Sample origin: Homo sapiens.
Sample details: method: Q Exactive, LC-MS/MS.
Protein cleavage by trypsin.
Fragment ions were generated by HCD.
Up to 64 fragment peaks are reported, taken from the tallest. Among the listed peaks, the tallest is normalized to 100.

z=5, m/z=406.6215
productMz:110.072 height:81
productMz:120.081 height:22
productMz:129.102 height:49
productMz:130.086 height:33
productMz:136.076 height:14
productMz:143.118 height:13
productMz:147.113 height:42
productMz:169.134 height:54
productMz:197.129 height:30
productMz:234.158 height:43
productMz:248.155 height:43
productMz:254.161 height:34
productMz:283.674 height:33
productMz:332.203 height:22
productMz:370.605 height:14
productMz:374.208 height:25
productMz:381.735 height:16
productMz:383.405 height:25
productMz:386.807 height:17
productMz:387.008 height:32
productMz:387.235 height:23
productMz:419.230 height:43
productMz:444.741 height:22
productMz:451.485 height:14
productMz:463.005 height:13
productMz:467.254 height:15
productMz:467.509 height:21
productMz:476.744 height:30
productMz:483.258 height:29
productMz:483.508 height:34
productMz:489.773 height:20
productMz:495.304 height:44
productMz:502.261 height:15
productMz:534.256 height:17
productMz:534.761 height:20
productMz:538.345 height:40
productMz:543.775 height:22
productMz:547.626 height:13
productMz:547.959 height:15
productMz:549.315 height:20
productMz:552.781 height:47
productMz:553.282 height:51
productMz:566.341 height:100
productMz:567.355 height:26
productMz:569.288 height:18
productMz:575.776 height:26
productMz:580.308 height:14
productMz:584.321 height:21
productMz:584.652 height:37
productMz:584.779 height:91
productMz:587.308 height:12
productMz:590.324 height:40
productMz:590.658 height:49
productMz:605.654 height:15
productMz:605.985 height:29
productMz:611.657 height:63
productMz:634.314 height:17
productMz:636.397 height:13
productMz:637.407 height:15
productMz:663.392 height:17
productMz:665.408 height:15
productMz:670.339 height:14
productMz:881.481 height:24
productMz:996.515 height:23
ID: VPPRLQAVTDDHIRM(ox)HK
Confidence in the match: 99%
Modified residues: oxidation on M15 | Molecular formula: C87H145N29O25S | Precursor error: +1.2 ppm | Intensity explained: 53%
Matched peaks:
110.072  imm. H
129.102  y1-H2O
130.086  y1-NH3
147.113  y1
169.134  a2
197.129  b2
381.735  b7²⁺
386.807  y16⁵⁺
387.008  y16⁵⁺ isotope
419.230  y6²⁺
444.741  y7-CH4SO²⁺
476.744  y7²⁺
495.304  int(PRLQ)
502.261  y8-CH4SO²⁺
534.256  y8²⁺
534.761  y8²⁺ isotope
552.781  y9-CH4SO²⁺
553.282  y9-CH4SO²⁺ isotope
566.341  int(PRLQA)
575.776  y9-H2O²⁺
584.779  y9²⁺
587.308  y4
611.657  y15³⁺
634.314  y10²⁺
636.397  y5-CH4SO
663.392  int(PPRLQA)
665.408  int(PRLQAV)